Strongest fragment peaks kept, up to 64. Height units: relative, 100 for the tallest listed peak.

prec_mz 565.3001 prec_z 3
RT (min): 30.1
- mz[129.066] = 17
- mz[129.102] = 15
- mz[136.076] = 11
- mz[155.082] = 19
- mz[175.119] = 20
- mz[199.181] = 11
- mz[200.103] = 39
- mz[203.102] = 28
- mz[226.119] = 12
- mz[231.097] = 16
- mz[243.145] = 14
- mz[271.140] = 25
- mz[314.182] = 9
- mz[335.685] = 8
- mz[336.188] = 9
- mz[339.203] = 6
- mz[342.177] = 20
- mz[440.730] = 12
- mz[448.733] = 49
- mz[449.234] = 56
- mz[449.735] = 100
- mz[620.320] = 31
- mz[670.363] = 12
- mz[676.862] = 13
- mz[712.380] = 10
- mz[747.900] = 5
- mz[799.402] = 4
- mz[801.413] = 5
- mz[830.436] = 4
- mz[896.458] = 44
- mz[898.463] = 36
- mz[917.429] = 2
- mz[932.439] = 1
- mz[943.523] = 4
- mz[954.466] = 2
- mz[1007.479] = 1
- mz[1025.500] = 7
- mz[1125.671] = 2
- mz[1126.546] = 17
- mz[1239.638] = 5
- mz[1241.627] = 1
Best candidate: AGAAAIITEPEHTKER
Assignment confidence: 0.99
Mods: none | Elemental formula: C72H120N22O25 | Theoretical neutral mass: 1692.8795 Da | Precursor error: -0.6 ppm | Share of listed intensity explained: 64% | From protein: Protein RCC2 (Rcc2, Q8BK67) | Location: 77-92 | Neutral mass: 1692.878 Da
Assignments: [(449.234, "y_7^2+ iso1"), (448.733, "y_7^2+"), (896.458, "y_7"), (200.103, "b_3"), (620.320, "y_10^2+"), (203.102, "internal-TE-CO"), (271.140, "b_4"), (175.119, "y_1"), (342.177, "b_5"), (1126.546, "y_9"), (129.066, "b_2"), (231.097, "internal-TE"), (243.145, "a_4"), (676.862, "y_11^2+"), (670.363, "y_5"), (712.380, "y_12^2+"), (314.182, "a_5"), (335.685, "y_5^2+"), (1025.500, "y_8"), (747.900, "y_13^2+"), (1239.638, "y_10"), (799.402, "y_6")]

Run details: Organism: Mus musculus. Sample details: material: nuclear extract; extract: GFP-trap immunoprecipitate. Digestion: trypsin. Instrument: Q Exactive HF-X, HCD.